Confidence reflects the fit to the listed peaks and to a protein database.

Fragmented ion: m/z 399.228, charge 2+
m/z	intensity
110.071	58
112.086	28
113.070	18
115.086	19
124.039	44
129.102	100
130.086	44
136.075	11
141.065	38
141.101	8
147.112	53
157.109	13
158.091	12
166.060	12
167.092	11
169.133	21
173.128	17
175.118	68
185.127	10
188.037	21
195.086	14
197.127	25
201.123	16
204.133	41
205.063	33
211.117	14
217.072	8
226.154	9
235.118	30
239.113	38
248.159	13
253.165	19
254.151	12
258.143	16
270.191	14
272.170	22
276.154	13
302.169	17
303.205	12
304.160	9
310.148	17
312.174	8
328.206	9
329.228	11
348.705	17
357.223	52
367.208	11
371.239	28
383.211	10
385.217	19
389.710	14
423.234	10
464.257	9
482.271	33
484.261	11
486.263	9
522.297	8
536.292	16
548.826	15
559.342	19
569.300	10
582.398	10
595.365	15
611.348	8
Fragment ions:
y1	147.112
y2	276.154
y5	559.342
y6^2+	348.705
b2	239.113
b3	310.148
b4	423.234
b5	522.297
y1-18	129.102
y1-17	130.086
y2-18	258.143
a2	211.117
imm. H	110.071
Match: THALVEK (almost certain)
Modifications: none; Calculated mass: 796.4443 Da; Share of listed intensity explained: 30%; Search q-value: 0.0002; Residues the ladder does not order: none

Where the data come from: The sample was digested using trypsin. Note that the data were acquired on Orbitrap Exploris 480 with HCD fragmentation.